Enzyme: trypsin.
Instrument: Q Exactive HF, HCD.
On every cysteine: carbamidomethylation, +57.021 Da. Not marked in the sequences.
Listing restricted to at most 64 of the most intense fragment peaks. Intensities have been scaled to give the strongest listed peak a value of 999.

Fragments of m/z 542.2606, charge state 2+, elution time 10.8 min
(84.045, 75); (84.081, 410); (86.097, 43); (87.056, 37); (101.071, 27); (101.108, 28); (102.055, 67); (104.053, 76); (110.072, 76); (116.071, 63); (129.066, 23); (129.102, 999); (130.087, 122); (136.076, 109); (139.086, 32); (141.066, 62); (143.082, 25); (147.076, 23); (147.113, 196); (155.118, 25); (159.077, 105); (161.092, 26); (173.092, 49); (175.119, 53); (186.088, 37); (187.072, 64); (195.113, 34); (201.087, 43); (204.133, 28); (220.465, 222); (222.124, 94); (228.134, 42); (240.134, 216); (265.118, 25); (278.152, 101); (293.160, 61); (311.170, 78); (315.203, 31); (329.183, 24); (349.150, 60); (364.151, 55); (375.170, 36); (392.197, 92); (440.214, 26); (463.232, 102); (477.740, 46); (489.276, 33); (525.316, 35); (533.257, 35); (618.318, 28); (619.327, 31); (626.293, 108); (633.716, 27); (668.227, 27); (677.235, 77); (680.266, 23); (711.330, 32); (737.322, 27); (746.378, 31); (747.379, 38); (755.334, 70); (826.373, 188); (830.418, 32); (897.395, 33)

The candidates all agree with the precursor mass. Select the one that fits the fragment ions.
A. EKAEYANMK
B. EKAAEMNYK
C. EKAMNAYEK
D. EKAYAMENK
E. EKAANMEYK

The answer is A, EKAEYANMK.

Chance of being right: 99%
Interpreted peaks: y_1 (147.113) | y_2 (278.152) | y_3 (392.197) | y_4 (463.232) | y_5 (626.293) | y_6 (755.334) | y_7 (826.373) | y_8 2+ (477.740) | b_3 (329.183) | y_1-H2O (129.102) | y_1-NH3 (130.087) | y_3-NH3 (375.170) | y_6-H2O (737.322) | b_2-H2O (240.134) | b_3-H2O (311.170) | b_4-H2O (440.214) | a_1 (102.055) | parent-H2O 2+ (533.257) | int(YAN) (349.150) | int(AEY) (364.151) | imm E-H2O (84.045) | imm K-NH3 (84.081) | imm N (87.056) | imm K (101.108) | imm M (104.053) | imm Y (136.076)